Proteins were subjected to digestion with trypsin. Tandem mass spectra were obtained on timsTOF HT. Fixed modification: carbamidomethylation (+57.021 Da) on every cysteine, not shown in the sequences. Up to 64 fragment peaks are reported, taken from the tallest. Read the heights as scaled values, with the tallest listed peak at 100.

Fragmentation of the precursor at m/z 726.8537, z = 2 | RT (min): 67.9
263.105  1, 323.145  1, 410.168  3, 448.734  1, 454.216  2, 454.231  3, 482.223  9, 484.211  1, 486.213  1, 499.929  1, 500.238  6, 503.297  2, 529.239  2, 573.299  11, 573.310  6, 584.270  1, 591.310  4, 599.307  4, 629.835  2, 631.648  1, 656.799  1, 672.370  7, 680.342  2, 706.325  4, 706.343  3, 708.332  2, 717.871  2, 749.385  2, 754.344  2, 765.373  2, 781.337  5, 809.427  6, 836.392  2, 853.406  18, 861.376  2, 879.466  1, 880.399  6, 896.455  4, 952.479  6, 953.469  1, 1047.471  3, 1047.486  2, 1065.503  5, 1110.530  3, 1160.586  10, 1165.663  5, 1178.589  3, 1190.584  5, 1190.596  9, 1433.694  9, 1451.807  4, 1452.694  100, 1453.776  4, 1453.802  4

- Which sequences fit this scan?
  FDFFSHVPEATR
Match confidence: almost certain

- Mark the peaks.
  263.11 [b_2] | 410.17 [b_3] | 448.73 [y_8++] | 573.30 [y_5] | 672.37 [y_6] | 781.34 [b_6] | 809.43 [y_7] | 880.40 [b_7] | 896.46 [y_8] | 1190.60 [y_10] | 1452.69 [precursor]

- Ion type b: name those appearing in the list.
  b2, b3, b6 and b7.

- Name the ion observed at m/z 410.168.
  The m/z 410.168 peak is b_3, meaning the first 3 residues (FDF), charge 1+.

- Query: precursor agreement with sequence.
  The theoretical m/z is 726.8490, which gives an error of +6.5 ppm.